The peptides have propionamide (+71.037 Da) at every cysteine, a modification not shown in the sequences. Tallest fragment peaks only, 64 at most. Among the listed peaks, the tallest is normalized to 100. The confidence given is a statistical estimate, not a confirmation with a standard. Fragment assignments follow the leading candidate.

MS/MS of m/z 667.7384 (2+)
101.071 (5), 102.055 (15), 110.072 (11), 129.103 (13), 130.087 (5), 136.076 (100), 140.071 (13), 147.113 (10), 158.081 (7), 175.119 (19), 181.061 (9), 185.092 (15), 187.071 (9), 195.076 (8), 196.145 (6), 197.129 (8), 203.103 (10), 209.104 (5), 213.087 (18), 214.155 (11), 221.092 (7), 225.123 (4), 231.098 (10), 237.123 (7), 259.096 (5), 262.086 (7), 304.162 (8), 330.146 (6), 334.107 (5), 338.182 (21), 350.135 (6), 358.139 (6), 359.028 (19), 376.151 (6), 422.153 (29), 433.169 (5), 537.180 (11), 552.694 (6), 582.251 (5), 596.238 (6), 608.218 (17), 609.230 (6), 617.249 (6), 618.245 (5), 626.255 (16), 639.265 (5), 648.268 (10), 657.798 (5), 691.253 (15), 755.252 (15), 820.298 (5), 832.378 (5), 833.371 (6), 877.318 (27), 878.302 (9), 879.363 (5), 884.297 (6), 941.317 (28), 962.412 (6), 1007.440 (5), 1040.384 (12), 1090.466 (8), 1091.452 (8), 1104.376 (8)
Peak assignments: y6 755.252, y7 884.297, y8 941.317, y9 1104.376, b2 231.098, b2-H2O 213.087, b3-H2O 376.151, b4-H2O 433.169, a1 102.055, a2 203.103, int YGE 350.135, imm Y 136.076
Peptide: ETYGEMADCCA, probability 75%
Measured neutral mass: 1333.462 Da

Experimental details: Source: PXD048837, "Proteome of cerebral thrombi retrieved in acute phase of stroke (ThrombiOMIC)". Organism of origin: Homo sapiens. Conditions of this sample: material: cerebral thrombus; clinical group: acute ischemic stroke with large vessel occlusion; treatment: mechanical thrombectomy; extract: gel portion 130-40 kDa, in-gel tryptic digest. The proteins were cleaved with trypsin. Precursors were fragmented using HCD; instrument: Q Exactive.